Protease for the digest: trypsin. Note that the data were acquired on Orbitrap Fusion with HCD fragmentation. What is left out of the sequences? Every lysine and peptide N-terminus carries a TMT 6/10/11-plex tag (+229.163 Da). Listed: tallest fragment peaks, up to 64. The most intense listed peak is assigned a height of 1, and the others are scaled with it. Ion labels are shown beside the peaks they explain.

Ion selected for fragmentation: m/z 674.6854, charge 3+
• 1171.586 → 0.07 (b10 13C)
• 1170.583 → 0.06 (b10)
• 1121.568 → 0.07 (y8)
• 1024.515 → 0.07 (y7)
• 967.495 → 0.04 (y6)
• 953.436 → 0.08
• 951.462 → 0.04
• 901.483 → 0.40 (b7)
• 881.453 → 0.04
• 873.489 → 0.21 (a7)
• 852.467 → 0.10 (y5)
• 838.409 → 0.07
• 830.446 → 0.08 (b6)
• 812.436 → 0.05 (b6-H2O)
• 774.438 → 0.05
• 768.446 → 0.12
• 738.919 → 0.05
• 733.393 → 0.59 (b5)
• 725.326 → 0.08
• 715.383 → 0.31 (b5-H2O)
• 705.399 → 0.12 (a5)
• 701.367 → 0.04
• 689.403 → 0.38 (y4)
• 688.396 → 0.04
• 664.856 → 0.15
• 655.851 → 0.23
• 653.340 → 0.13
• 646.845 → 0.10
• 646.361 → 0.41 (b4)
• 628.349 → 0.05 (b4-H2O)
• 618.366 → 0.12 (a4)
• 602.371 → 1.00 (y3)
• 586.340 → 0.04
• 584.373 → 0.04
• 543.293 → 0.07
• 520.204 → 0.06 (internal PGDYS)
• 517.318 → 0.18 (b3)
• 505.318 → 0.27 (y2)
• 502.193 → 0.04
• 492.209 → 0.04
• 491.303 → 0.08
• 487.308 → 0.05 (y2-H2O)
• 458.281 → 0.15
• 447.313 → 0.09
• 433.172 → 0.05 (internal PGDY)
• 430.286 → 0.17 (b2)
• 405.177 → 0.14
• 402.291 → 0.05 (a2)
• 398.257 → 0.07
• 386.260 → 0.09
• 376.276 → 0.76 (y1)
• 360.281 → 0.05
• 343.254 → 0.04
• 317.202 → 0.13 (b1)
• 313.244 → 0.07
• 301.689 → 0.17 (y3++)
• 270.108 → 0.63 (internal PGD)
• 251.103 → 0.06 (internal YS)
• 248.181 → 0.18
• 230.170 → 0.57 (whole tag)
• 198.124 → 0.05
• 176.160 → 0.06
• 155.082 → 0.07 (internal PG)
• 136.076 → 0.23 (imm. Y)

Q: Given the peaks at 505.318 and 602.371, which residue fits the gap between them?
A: Observed 97.053, residue mass 97.053, matched to proline (P).

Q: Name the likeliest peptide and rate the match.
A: SLSESPAPGDYSPEK
Reliability: firm